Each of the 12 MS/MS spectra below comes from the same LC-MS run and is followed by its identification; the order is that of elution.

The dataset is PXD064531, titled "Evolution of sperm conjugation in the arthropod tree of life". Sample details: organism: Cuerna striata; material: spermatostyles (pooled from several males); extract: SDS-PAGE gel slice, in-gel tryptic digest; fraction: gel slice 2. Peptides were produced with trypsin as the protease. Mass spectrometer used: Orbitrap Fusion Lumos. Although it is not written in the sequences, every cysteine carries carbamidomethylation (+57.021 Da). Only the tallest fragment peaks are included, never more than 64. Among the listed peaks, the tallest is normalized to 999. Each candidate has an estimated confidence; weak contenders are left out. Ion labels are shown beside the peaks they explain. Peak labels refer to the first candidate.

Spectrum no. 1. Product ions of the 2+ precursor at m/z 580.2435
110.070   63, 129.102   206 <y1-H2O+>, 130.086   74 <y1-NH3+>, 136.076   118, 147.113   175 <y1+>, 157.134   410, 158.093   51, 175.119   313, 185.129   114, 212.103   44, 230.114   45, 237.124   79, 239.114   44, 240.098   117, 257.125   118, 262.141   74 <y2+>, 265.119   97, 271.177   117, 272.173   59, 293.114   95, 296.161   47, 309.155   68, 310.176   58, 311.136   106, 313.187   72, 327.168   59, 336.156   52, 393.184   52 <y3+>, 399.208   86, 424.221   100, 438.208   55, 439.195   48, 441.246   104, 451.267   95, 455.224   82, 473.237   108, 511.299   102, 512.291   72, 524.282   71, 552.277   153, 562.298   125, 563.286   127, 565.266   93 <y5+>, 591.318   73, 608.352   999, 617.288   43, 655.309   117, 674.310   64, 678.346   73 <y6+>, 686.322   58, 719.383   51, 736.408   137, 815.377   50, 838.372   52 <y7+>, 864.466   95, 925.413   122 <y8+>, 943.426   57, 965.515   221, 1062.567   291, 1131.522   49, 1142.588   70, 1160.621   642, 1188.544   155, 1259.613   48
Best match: M[Oxidation]SSCLATMDK (confidence 90%)

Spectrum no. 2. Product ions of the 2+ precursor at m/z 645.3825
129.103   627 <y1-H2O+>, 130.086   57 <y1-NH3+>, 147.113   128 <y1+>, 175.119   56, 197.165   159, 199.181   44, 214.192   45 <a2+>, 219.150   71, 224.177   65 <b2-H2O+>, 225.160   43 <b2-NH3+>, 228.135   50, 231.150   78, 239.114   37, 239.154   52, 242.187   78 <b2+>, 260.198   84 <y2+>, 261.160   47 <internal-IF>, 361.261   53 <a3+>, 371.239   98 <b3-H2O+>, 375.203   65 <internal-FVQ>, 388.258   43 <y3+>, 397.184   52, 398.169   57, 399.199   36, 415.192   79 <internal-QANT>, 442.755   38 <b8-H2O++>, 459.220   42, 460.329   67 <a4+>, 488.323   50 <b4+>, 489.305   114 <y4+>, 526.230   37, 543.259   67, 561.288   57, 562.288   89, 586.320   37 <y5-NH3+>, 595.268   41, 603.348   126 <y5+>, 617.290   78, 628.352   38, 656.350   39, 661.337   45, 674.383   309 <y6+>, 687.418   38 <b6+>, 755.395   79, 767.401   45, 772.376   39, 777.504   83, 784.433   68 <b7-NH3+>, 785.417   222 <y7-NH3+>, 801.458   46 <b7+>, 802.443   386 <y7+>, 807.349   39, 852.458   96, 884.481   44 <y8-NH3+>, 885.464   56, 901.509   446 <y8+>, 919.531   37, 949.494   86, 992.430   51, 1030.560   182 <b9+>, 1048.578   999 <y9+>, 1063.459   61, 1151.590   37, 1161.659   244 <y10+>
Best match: KIFVQANTQIK (confidence 99%)
Further peaks fit a co-eluting peptide: NLAGQPDYPCR (2+, m/z 645.80): 175.12 [y1+], 228.14 [b2+], 595.27 [y4+], 807.35 [y6+], 992.43 [y8+], 1063.46 [y9+]

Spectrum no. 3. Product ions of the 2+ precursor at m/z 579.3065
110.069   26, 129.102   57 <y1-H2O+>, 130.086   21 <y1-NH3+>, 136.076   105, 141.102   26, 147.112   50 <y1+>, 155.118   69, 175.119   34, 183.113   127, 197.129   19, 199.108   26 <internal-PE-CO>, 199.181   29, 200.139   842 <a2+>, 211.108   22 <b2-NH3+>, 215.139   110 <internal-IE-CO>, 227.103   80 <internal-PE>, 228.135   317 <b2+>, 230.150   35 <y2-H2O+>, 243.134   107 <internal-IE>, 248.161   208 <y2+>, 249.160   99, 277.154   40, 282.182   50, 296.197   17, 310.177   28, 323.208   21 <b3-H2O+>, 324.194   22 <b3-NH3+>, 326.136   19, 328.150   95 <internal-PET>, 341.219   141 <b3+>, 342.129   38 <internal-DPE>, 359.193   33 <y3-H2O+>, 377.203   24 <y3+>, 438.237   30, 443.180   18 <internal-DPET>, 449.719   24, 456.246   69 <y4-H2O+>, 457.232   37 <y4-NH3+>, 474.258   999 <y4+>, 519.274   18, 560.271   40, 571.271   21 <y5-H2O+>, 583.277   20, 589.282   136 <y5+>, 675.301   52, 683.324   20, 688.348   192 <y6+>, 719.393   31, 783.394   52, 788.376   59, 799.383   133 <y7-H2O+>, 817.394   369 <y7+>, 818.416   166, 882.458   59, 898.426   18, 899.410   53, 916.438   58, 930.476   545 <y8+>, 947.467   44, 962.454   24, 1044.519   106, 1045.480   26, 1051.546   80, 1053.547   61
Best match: NIIEVDPETK (confidence 99%)

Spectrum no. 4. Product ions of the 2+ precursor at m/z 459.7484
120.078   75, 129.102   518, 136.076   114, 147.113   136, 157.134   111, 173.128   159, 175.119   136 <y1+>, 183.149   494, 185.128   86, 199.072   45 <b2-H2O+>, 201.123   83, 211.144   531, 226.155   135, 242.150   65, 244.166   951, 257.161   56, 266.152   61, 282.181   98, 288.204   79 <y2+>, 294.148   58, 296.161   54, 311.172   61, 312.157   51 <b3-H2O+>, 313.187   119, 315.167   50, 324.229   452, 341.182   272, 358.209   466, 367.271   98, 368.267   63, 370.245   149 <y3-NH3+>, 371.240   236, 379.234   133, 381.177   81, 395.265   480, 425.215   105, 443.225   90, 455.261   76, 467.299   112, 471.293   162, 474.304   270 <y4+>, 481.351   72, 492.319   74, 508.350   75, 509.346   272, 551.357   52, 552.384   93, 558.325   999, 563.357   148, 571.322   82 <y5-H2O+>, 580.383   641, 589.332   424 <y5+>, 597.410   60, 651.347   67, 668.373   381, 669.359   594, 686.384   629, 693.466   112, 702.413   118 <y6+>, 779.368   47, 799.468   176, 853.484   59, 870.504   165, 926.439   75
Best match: ESLDSVLR (confidence 90%)
Further peaks fit a co-eluting peptide: GKPIIALQSINPK (3+, m/z 460.29): 147.11 [y1+], 244.17 [y2+], 358.21 [y3+], 471.29 [y4+], 509.35 [b5+], 558.33 [y5+], 580.38 [b6+], 686.38 [y6+], 693.47 [b7+], 799.47 [y7+], 870.50 [y8+]

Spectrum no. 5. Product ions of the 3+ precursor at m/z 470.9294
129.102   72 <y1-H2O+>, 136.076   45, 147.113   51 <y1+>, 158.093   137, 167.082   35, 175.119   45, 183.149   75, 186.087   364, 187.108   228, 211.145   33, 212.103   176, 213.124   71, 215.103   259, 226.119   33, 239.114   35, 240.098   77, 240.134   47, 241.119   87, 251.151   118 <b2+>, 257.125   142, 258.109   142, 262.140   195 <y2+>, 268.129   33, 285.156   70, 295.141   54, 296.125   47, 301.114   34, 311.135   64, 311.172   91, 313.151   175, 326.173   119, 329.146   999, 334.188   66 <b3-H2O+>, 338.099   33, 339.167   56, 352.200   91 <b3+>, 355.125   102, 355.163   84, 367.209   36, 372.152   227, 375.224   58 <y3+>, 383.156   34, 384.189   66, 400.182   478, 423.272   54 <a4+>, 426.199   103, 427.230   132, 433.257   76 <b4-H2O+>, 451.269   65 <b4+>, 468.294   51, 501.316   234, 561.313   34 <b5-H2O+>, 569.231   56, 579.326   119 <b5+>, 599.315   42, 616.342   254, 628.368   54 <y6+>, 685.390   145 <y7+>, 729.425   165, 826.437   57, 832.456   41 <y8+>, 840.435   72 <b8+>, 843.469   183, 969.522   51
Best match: IHTVQFGGVPIDK (confidence 99%)

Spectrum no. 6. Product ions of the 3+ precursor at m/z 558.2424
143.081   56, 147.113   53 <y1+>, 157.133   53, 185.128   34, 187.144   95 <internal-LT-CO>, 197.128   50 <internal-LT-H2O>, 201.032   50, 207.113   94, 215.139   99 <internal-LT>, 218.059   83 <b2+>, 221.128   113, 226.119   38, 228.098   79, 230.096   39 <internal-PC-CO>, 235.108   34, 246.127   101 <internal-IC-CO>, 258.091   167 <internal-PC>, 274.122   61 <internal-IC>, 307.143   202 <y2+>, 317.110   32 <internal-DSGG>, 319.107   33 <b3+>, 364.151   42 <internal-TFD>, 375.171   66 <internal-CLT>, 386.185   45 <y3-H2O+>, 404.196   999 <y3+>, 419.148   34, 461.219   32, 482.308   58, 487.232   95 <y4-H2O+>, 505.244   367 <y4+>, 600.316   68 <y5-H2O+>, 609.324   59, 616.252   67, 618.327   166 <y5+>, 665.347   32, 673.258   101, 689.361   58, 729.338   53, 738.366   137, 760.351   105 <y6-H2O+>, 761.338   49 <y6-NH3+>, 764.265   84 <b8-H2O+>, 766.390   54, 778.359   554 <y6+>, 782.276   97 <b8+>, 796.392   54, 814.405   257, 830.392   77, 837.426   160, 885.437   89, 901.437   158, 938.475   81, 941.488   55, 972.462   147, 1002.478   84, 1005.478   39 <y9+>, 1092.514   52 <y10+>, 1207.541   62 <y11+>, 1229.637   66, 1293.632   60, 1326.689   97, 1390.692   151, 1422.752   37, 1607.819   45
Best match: GCTFDSGGICLTPCK (confidence 99%)
Further peaks fit a co-eluting peptide: AASFEDYLAK (2+, m/z 557.77): 143.08 [b2+], 609.32 [y5+], 738.37 [y6+], 885.44 [y7+], 972.46 [y8+]

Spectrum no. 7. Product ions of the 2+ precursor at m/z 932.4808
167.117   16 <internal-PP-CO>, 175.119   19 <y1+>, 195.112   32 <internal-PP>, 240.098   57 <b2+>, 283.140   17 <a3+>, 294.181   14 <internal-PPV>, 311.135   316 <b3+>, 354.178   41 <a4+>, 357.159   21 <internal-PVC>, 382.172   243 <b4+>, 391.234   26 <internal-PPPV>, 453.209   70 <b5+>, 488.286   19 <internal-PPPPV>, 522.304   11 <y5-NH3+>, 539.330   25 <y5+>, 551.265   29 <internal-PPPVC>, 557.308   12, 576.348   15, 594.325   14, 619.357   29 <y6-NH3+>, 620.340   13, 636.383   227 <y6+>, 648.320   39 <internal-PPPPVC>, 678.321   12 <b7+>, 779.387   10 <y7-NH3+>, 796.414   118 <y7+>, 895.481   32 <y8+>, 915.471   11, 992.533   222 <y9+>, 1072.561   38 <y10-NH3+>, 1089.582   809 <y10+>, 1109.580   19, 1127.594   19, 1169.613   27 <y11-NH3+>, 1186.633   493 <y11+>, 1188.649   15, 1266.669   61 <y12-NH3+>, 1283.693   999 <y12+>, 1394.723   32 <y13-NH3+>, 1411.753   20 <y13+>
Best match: [Gln->pyro-Glu]-QQAAAQPPPPVCPPPVAR (confidence 99%)

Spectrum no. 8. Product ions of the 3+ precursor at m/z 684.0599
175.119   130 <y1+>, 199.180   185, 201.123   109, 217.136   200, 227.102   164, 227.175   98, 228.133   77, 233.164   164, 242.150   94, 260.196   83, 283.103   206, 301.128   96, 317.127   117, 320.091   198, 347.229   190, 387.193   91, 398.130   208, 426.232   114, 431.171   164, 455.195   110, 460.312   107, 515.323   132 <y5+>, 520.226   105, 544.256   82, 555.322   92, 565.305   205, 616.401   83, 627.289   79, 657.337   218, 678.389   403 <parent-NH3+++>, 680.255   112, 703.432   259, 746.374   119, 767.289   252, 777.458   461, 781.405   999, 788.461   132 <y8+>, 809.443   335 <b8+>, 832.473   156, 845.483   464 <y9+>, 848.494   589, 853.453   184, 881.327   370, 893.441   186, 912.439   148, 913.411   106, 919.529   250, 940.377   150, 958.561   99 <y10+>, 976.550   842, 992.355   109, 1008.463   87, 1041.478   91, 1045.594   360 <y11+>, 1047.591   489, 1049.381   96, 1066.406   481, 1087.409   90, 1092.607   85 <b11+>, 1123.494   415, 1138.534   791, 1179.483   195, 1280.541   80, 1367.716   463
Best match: KSPAPSLQPVSIGSSVGVIAR (confidence 90%)

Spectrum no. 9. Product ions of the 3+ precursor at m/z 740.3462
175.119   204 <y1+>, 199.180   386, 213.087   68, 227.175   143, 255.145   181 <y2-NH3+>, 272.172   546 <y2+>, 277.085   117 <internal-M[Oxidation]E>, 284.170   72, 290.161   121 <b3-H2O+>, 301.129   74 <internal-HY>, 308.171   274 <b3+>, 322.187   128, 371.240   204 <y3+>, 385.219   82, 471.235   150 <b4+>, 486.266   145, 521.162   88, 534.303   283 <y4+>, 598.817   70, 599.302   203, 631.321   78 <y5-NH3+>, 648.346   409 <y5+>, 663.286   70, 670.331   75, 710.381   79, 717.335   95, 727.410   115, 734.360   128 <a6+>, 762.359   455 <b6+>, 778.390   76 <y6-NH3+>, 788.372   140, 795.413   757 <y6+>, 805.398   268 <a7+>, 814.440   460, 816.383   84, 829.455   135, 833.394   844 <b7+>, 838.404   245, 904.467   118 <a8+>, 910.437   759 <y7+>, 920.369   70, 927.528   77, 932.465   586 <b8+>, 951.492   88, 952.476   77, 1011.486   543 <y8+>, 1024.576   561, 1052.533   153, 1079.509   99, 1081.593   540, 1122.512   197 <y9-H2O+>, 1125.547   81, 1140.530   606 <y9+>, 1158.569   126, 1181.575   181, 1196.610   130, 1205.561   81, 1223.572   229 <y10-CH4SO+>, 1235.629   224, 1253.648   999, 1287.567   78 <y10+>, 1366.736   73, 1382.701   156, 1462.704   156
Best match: GIHYQYAVM[Oxidation]ETDFNYVPR (confidence 99%)
Further peaks fit a co-eluting peptide: LLGDGPLSQLTTHK (2+, m/z 740.41): 227.18 [b2+], 284.17 [y2+], 385.22 [y3+], 486.27 [y4+], 727.41 [y6+], 814.44 [y7+], 927.53 [y8+], 1024.58 [y9+], 1081.59 [y10+], 1253.65 [y12+], 1366.74 [y13+]

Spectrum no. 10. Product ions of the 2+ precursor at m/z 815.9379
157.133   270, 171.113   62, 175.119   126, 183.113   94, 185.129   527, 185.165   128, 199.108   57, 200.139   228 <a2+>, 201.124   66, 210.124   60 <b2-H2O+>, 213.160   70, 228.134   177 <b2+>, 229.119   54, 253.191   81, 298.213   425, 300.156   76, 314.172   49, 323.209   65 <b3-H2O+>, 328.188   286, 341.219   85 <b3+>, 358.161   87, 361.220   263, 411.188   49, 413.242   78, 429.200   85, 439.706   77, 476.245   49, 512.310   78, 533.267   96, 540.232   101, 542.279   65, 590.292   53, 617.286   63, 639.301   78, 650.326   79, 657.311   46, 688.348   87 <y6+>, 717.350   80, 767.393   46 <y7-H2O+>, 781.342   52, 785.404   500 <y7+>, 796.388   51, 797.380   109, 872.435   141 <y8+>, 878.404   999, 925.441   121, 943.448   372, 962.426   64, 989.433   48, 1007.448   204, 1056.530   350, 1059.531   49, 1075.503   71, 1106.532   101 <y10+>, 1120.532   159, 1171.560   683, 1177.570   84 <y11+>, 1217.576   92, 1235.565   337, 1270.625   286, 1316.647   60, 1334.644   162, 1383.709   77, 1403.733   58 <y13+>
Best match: QVILASFSPPSEEVK (confidence 99%)
Further peaks fit a co-eluting peptide: AILVDLEPGTM[Oxidation]DSVR (2+, m/z 816.42): 175.12 [y1+], 185.13 [b2+], 298.21 [b3+], 361.22 [y3+], 476.25 [y4+], 512.31 [b5+], 878.40 [y8+], 1007.45 [y9+], 1120.53 [y10+]

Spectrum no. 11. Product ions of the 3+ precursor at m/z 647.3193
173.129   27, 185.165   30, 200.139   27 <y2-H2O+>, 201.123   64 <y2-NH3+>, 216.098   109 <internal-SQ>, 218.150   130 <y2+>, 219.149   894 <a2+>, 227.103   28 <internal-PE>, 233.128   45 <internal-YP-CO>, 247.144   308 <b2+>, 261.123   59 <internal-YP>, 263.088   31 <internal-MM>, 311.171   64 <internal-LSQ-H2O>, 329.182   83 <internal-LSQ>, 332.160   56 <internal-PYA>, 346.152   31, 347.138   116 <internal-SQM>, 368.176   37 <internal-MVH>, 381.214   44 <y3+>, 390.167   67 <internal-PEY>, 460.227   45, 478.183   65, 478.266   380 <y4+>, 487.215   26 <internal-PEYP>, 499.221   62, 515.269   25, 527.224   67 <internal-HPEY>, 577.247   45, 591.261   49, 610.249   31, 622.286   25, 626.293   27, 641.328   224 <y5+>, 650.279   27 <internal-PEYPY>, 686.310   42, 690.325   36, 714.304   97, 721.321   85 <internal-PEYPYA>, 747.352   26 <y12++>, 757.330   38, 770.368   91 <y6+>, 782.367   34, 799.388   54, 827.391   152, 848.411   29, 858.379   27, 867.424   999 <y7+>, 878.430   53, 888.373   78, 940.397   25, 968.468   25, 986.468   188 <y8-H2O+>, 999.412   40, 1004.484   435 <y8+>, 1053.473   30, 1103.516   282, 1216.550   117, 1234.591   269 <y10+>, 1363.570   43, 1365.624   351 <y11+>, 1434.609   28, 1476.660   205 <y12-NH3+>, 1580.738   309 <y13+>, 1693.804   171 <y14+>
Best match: FVLSQMMVHPEYPYAK (confidence 99%)

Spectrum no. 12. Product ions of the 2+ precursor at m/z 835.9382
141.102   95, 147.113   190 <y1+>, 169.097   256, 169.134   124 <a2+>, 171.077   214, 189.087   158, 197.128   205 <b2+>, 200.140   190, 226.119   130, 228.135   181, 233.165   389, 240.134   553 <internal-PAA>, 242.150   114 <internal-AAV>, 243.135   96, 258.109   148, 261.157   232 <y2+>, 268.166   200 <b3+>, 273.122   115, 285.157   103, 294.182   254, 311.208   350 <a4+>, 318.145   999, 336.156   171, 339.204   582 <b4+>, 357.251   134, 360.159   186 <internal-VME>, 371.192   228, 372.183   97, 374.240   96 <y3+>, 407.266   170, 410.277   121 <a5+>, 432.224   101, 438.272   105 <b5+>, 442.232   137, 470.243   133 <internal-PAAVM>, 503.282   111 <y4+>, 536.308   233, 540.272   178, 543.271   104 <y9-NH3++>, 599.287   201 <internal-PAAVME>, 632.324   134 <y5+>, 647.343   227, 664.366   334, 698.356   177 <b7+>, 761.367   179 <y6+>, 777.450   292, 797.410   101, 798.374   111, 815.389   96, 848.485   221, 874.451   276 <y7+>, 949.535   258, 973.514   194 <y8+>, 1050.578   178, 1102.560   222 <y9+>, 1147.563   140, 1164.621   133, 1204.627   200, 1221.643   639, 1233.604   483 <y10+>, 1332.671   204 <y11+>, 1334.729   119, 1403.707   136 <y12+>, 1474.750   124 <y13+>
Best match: VPAAVMEVLEEELNK (confidence 99%)